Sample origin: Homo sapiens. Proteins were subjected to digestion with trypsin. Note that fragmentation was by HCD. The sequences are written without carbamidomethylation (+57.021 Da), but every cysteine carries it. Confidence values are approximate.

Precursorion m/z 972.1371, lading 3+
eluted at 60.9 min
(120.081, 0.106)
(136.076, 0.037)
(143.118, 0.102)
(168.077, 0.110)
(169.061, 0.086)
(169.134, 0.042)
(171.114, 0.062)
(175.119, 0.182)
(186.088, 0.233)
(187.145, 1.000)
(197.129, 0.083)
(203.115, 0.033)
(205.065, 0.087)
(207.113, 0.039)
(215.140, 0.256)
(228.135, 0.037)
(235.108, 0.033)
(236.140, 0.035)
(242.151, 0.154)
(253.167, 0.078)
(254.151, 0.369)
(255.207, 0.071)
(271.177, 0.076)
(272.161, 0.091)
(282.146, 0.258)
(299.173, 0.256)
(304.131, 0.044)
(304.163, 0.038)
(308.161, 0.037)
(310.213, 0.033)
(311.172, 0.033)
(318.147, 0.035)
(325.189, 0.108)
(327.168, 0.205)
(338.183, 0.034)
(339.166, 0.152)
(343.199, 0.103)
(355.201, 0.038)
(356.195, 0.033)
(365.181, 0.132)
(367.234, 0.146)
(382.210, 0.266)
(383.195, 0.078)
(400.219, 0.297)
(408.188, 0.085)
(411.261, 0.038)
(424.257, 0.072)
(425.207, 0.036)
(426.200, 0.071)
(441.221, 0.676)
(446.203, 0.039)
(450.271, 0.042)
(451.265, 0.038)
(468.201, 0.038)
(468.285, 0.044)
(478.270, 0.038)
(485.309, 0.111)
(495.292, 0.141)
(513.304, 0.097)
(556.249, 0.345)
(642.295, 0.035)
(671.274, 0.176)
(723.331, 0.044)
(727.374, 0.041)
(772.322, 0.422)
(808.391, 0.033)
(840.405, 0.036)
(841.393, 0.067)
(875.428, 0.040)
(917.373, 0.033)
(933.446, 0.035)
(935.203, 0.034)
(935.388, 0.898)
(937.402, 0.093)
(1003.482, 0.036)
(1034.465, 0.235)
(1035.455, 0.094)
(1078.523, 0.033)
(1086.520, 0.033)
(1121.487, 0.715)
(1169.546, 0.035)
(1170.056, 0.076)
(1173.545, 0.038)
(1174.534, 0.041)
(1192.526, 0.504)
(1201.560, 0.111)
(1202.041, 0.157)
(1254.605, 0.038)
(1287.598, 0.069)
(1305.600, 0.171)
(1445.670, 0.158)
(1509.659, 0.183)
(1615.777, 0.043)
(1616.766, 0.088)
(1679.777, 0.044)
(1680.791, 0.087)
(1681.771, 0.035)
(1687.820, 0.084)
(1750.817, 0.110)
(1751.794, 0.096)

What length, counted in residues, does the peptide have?
28 amino acid residues.

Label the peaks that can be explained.
175.119 y1; 304.163 y2; 441.221 y3; 556.249 y4; 671.274 y5; 772.322 y6; 935.388 y7; 468.201 y7 2+; 1034.465 y8; 1121.487 y9; 1192.526 y10; 1305.600 y11; 1509.659 y13; 1679.777 y15; 1750.817 y16; 1201.560 y23 2+; 215.140 b2; 343.199 b3; 400.219 b4; 513.304 b5; 917.373 y7-H2O; 1287.598 y11-H2O; 1445.670 y13-CH4SO; 1615.777 y15-CH4SO; 1003.482 y19-H2O 2+; 197.129 b2-H2O; 325.189 b3-H2O; 382.210 b4-H2O; 383.195 b4-NH3; 495.292 b5-H2O; 727.374 b8-NH3; 187.145 a2; 485.309 a5; 143.118 int GI-CO; 171.114 int GI; 186.088 int QG; 205.065 int GM[Oxidation]; 207.113 int SF-CO; 228.135 int GIG; 235.108 int SF; 242.151 int LQ; 254.151 int LAS-H2O; 272.161 int LAS; 299.173 int LQG; 318.147 int LGM[Oxidation]; 356.195 int QGIG; 120.081 immonium F; 136.076 immonium Y; 1680.791 y15 13C

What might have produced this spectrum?
TLQGIGSSFSSVAGLGM[Oxidation]LASVYTDDHER (prob. 99%)